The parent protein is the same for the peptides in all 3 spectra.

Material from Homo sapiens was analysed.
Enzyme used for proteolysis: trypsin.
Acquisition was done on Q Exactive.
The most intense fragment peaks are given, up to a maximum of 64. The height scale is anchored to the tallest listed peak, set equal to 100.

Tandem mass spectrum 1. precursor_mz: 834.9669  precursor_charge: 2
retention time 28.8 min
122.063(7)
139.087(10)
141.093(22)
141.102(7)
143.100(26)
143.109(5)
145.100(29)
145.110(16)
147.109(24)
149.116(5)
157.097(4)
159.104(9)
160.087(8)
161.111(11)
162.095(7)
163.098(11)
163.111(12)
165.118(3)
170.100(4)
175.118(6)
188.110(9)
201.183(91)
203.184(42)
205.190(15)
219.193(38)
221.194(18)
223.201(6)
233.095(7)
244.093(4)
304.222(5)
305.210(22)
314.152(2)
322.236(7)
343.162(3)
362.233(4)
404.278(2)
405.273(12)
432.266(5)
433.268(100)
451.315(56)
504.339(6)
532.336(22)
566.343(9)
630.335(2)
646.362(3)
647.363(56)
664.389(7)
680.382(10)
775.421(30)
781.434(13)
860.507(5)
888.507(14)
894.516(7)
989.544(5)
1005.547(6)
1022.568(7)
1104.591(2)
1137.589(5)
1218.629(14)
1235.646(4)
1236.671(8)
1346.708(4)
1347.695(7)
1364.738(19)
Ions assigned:
451.315 → y1
566.343 → y2
680.382 → y3
781.434 → y4
894.516 → y5
1022.568 → y6
1137.589 → y7
1236.671 → y8
433.268 → b1
532.336 → b2
647.363 → b3
775.421 → b4
888.507 → b5
989.544 → b6
1218.629 → b8
1005.547 → y6-NH3
630.335 → b3-NH3
405.273 → a1
504.339 → a2
860.507 → a5
244.093 → int DQ
305.210 → intact tag
Proposed sequence: (+304.21)-QVDQLTNDK(+304.21), confident

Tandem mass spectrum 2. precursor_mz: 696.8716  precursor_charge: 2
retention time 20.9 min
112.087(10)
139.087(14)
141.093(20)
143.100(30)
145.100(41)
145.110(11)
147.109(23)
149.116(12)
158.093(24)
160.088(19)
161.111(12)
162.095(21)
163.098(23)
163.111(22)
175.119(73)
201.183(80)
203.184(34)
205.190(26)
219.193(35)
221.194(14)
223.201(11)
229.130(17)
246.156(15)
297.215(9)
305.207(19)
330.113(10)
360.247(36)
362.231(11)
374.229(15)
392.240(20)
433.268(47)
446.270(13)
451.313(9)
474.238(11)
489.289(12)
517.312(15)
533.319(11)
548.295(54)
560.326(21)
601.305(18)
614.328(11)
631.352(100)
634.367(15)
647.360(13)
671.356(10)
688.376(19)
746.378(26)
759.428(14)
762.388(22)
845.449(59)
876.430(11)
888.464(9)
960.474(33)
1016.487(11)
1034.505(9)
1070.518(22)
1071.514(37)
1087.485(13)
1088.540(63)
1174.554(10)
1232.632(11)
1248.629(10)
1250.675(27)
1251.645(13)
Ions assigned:
175.119 → y1
246.156 → y2
446.270 → y4
517.312 → y5
631.352 → y6
746.378 → y7
845.449 → y8
960.474 → y9
433.268 → b1
548.295 → b2
647.360 → b3
762.388 → b4
876.430 → b5
1034.505 → b7
158.093 → y1-NH3
229.130 → y2-NH3
614.328 → y6-NH3
1016.487 → b7-H2O
112.087 → Imm-R-NH3
Proposed sequence: (+304.21)-QDVDNASLAR, confident

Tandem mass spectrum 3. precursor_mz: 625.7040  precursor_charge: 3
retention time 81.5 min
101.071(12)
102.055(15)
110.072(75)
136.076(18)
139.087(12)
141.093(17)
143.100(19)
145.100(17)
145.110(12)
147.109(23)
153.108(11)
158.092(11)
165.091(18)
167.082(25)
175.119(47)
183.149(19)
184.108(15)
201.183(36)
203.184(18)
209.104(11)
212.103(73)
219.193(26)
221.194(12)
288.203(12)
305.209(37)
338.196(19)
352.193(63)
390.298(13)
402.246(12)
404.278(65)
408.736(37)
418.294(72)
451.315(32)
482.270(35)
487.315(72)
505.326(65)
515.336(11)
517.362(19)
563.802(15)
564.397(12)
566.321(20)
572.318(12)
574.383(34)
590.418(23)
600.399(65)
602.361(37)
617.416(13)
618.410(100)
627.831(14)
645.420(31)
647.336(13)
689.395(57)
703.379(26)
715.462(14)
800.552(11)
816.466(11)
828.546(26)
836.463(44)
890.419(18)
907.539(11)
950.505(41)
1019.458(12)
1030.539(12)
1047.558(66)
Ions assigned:
175.119 → y1
288.203 → y2
402.246 → y3
515.336 → y4
602.361 → y5
689.395 → y6
836.463 → y7
950.505 → y8
1047.558 → y9
418.294 → b1
505.326 → b2
618.410 → b3
715.462 → b4
828.546 → b5
158.092 → y1-NH3
1030.539 → y9-NH3
572.318 → y10-NH3++
487.315 → b2-H2O
600.399 → b3-H2O
390.298 → a1
590.418 → a3
800.552 → a5
184.108 → int PN-CO
212.103 → int PN
Proposed sequence: (+304.21)-ISLPLPNFSSLNLR, confident

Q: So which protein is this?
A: Vimentin (VIM, P08670).

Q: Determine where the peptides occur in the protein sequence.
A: QVDQLTNDK (160-168), QDVDNASLAR (208-217), ISLPLPNFSSLNLR (411-424).

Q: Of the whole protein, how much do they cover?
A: 7%, that is 33 of 466 residues.